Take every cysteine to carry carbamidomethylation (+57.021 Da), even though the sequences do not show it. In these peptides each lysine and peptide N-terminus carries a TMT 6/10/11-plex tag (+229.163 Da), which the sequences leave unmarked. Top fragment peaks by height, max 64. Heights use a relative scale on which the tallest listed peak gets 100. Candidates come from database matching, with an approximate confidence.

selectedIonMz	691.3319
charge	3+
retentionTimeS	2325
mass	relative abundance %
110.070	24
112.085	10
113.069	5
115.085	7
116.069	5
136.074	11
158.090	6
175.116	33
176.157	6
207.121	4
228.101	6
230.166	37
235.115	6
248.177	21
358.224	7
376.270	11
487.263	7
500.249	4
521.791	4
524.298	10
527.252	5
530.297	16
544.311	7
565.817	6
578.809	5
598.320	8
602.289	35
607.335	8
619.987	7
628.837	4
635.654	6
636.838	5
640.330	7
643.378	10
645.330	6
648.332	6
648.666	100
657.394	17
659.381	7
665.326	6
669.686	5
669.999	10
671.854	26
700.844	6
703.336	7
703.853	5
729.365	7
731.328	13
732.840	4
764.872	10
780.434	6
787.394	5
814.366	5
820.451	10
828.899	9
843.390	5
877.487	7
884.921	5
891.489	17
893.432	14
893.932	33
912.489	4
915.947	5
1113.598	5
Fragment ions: y1 +R (175.116) | y4 +QQL (544.311) | y5 +L (657.394) | y6 +Y (820.451) | y7 +A (891.489) | y8^2+ +R (524.298) | b1 +Q (358.224) | b2 +E (487.263) | b3 +D (602.289) | b4 +E (731.328) | y1-NH3 (158.090) | b5-CH4SO (814.366) | a4 (703.336) | precursor-CH4SO^3+ (669.999) | imm R-NH3 (112.085) | imm Y (136.074) | tag ion (230.166)
Peptide matches:
#1 QEDEM[+15.9949]M[+15.9949]RAYLQQLR: 0.99
Mods: oxidation on M5 and oxidation on M6
Chemical formula: C83[13C]4H143N24[15N]O29S2
Monoisotopic mass: 2071.0030 Da
Precursor error: -14.0 ppm
Intensity explained: 34%
Bonds covered: 10 of 13
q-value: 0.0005
Protein: Actin-related protein 2/3 complex subunit 3 (Arpc3, Q9JM76)
Residues whose order the peaks leave open: Q11-L13

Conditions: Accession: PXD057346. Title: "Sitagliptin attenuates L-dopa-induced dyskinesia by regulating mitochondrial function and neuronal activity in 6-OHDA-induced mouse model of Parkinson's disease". Species of origin: Mus musculus. Conditions of this sample: run type: fraction series; material: striatum; mixed conditions: vehicle + L-dopa and sitagliptin + L-dopa; fraction: fraction 01. The sample was digested using trypsin. Acquisition details: instrument Orbitrap Exploris 240, fragmentation HCD.